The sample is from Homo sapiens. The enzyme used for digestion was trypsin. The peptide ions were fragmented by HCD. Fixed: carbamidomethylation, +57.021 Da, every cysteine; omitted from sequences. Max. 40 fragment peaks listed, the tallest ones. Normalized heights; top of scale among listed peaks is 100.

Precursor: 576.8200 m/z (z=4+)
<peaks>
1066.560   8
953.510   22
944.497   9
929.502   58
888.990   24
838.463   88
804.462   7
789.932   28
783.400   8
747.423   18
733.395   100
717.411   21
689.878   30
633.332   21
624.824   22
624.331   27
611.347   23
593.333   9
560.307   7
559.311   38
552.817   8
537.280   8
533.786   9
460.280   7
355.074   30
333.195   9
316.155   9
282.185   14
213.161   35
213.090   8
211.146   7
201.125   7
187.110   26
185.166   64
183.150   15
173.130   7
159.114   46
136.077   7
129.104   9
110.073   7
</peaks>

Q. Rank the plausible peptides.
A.
1) VLSVETPLSIQAHPN[+0.9840]KELAEK - 99%

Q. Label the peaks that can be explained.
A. 110.073 (imm H), 129.104 (y1-H2O), 159.114 (internal SV-CO), 173.130 (internal LS-CO), 183.150 (internal PL-CO), 185.166 (a2), 187.110 (internal SV), 201.125 (internal LS), 211.146 (internal PL), 213.090 (internal PN[+0.9840]), 213.161 (b2), 282.185 (b3-H2O), 316.155 (internal SVE), 460.280 (y4), 533.786 (y9++), 559.311 (y15+++), 560.307 (y10-H2O++), 611.347 (b6-H2O), 624.331 (y11-H2O++), 624.824 (y11-NH3++), 633.332 (y11++), 689.878 (y12++), 717.411 (y6), 733.395 (y13++), 789.932 (y14++), 838.463 (y15++), 888.990 (y16++), 929.502 (y8), 944.497 (y17-H2O++), 953.510 (y17++), 1066.560 (y9)

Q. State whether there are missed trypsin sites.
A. The missed-cleavage count is 1, with no cut after K16.

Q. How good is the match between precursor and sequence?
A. The error is +5.9 ppm, given a calculated m/z of 576.8166.